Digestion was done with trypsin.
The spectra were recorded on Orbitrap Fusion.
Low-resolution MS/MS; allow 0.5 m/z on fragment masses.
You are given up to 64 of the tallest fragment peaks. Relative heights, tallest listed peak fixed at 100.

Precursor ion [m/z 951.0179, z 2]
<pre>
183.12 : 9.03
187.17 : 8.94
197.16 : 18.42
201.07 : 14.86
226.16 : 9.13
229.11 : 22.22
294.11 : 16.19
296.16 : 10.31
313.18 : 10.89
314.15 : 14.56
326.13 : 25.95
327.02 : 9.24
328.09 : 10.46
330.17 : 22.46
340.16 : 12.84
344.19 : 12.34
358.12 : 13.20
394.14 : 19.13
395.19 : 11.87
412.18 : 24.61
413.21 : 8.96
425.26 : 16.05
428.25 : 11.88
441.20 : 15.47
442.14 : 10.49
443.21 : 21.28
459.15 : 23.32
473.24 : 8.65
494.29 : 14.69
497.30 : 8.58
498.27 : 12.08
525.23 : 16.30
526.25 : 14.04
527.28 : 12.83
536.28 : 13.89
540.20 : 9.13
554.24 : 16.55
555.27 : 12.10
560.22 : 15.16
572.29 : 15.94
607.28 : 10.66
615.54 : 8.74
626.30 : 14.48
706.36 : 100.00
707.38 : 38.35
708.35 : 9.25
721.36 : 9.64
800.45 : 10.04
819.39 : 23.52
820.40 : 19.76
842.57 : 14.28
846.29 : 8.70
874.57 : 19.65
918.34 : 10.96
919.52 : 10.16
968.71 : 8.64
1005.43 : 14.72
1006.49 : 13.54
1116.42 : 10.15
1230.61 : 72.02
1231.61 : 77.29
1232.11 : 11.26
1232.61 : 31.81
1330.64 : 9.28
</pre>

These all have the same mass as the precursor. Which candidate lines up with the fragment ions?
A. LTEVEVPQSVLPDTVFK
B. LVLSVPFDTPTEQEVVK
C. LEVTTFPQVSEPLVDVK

Option: A; peptide: LTEVEVPQSVLPDTVFK.

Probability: 0.98
Ion assignments: 187.17 -> a2+, 197.16 -> b2-H2O+, 294.11 -> y2+, 326.13 -> b3-H2O+, 344.19 -> b3+, 425.26 -> b4-H2O+, 443.21 -> b4+, 494.29 -> y4+, 554.24 -> b5-H2O+, 572.29 -> b5+, 706.36 -> y6+, 707.38 -> y6+ isotope, 819.39 -> y7+, 918.34 -> y8+, 1005.43 -> y9+, 1230.61 -> y11+